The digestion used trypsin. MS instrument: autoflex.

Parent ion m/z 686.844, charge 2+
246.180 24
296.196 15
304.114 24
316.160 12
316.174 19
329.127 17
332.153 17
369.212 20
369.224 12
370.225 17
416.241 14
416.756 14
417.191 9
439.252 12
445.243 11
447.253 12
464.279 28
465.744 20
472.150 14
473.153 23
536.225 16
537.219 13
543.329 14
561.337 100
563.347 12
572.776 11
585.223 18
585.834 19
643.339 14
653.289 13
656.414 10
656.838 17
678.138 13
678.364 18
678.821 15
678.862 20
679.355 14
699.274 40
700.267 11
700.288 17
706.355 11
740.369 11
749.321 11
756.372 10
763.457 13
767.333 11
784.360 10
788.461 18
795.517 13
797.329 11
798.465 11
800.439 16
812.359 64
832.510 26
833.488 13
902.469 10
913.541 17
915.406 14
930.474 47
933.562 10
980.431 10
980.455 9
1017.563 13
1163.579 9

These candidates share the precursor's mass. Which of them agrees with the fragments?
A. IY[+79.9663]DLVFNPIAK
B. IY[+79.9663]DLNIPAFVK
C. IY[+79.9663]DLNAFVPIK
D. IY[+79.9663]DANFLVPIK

B fits best. The counts of b and y ions that match are 3 for A, 9 for B, 4 for C and 1 for D.

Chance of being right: 0.98
Peak identities: 246.180 is y2+ | 464.279 is y4+ | 561.337 is y5+ | 788.461 is y7+ | 472.150 is b3+ | 585.223 is b4+ | 699.274 is b5+ | 812.359 is b6+ | 980.455 is b8+ | 447.253 is y4-NH3+ | 329.127 is a2+ | 784.360 is a6+